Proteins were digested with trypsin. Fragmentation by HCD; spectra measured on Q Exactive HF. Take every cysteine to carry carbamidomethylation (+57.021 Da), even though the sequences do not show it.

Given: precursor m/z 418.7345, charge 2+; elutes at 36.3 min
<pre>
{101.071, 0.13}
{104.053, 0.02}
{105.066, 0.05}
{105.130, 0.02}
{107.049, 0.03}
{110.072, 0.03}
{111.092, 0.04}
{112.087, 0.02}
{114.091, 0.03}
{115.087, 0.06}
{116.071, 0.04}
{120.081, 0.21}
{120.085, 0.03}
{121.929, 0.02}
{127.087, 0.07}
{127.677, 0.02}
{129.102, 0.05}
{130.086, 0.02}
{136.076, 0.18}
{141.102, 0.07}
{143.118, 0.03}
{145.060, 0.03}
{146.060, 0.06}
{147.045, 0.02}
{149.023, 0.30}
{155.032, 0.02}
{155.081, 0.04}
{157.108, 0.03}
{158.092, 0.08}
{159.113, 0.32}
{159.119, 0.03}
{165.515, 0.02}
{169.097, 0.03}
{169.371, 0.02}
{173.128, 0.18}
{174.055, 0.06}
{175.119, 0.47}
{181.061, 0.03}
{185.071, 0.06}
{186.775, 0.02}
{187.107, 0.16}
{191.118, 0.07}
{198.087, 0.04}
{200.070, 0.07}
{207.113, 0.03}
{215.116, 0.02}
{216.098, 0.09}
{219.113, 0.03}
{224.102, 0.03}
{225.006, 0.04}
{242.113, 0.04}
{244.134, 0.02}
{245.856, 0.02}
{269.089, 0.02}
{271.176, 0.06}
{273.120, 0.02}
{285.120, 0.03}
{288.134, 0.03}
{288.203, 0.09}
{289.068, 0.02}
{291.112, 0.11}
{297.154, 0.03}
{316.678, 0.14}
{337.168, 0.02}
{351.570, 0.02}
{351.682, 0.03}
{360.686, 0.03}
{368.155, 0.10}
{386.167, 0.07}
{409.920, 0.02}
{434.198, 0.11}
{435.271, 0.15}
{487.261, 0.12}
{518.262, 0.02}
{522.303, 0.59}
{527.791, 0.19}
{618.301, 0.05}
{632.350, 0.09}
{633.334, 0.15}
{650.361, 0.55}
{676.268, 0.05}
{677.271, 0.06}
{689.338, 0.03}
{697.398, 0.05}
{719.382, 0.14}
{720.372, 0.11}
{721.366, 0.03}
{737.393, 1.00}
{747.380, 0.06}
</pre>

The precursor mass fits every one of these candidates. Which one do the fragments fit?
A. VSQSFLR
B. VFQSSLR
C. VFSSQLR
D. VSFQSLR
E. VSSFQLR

VSQSFLR, candidate A.

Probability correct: 0.99
Peak identities: 175.119 -> y1; 288.203 -> y2; 435.271 -> y3; 522.303 -> y4; 650.361 -> y5; 737.393 -> y6; 187.107 -> b2; 157.108 -> y1-H2O; 158.092 -> y1-NH3; 271.176 -> y2-NH3; 632.350 -> y5-H2O; 633.334 -> y5-NH3; 316.678 -> y5-H2O²⁺; 719.382 -> y6-H2O; 720.372 -> y6-NH3; 360.686 -> y6-NH3²⁺; 169.097 -> b2-H2O; 297.154 -> b3-H2O; 159.113 -> a2; 198.087 -> int SQ-H2O; 216.098 -> int SQ; 101.071 -> Q immonium; 112.087 -> R-NH3 immonium; 120.081 -> F immonium